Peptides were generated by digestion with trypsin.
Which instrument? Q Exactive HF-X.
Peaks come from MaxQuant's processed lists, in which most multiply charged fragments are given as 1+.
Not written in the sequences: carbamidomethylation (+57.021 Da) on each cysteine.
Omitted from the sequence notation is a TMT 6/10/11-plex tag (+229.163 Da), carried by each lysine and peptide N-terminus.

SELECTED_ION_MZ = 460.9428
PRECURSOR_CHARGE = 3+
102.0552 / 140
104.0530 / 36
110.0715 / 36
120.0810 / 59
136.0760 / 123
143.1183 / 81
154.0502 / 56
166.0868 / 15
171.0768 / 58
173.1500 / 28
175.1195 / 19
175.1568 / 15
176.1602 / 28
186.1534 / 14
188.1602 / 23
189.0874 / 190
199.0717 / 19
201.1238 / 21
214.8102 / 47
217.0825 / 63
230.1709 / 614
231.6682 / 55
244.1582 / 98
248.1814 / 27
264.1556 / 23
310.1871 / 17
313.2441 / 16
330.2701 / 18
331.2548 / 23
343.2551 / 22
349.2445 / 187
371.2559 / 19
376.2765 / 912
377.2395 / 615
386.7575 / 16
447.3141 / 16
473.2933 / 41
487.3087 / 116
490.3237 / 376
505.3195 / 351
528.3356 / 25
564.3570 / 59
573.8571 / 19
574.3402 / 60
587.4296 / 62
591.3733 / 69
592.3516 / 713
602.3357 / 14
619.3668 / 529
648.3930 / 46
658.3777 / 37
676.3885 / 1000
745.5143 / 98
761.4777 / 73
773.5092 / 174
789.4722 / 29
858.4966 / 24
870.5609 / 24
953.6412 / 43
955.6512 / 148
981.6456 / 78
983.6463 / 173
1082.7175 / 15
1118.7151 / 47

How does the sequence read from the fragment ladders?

The precursor at m/z 460.9428, charge 3+, has a neutral mass of 1379.807 Da.

The y ladder begins at 19.018 (water plus a proton) and is read from the C-terminus:
y1 376.2765: +357.2587 = K(+229.16)
y2 505.3195: +129.0430 = E
y3 592.3516: +87.0321 = S
Interval from the last y ion to the full peptide (MH+): 788.46 = an unresolved gap

b series, N-terminal end first, starting from the mass of a proton (1.007):
b1 377.2395: +376.2322 = F with the terminal +229.16
b2 490.3237: +113.0842 = L/I
b3 619.3668: +129.0431 = E
b4 676.3885: +57.0217 = G
b5 789.4722: +113.0837 = L/I
The last b ion falls 573.33 short of MH+ minus water, which corresponds to an unresolved gap

The peptide in the match is FIEGISEK, at 1379.807 Da by calculation. The mass differences alone cannot distinguish L from I.

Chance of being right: 99%
Peak identities: 102.0552 is imm. E | 120.0810 is imm. F | 189.0874 is internal SE-CO | 199.0717 is internal SE-H2O | 201.1238 is internal IS | 217.0825 is internal SE | 230.1709 is whole tag | 244.1582 is y2-H2O(2+) | 349.2445 is a1 | 376.2765 is y1 | 377.2395 is b1 | 487.3087 is y2-H2O | 490.3237 is b2 | 505.3195 is y2 | 574.3402 is y3-H2O | 591.3733 is a3 | 592.3516 is y3 | 619.3668 is b3 | 648.3930 is a4 | 658.3777 is b4-H2O | 676.3885 is b4 | 761.4777 is a5 | 789.4722 is b5 | 858.4966 is b6-H2O